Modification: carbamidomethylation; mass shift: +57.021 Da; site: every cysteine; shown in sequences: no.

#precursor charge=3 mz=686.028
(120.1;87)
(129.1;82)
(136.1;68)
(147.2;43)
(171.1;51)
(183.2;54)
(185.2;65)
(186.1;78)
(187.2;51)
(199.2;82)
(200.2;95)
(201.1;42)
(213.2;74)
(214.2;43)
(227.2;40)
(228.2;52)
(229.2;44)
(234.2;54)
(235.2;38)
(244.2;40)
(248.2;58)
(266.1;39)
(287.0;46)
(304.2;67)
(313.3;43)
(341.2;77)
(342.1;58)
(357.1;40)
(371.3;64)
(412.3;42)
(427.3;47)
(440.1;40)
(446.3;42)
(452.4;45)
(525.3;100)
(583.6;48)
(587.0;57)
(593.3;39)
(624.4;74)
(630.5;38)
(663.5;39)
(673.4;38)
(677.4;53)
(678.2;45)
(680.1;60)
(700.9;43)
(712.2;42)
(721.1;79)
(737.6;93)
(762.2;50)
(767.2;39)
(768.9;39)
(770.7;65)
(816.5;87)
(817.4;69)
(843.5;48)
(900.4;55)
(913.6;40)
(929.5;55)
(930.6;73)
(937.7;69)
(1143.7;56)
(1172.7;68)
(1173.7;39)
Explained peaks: [(147.2, "y(1)"), (171.1, "b(2)"), (525.3, "y(4)"), (624.4, "y(5)"), (677.4, "y(12)^2"), (680.1, "p-18^3"), (721.1, "y(13)^2"), (737.6, "y(6)"), (770.7, "y(14)^2"), (937.7, "y(8)")]
Likeliest peptide: LGSCVVSNGNMSIIVHQIK (prob. 99%)
Mods: only the fixed ones | Monoisotopic mass: 2055.0605 Da | Bonds covered: 9 of 18

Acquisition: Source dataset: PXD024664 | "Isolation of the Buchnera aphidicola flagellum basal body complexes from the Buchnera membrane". The sample was obtained from Buchnera aphidicola str. APS (Acyrthosiphon pisum). Sample details: strain: APS (symbiont of Acyrthosiphon pisum); material: Buchnera cells isolated from pea aphids; host: Acyrthosiphon pisum line LSR1, 4th instar. The digest was prepared with trypsin. For these measurements the instrument was Orbitrap Fusion. Fragments were measured at unit resolution, so match them within 0.5 m/z.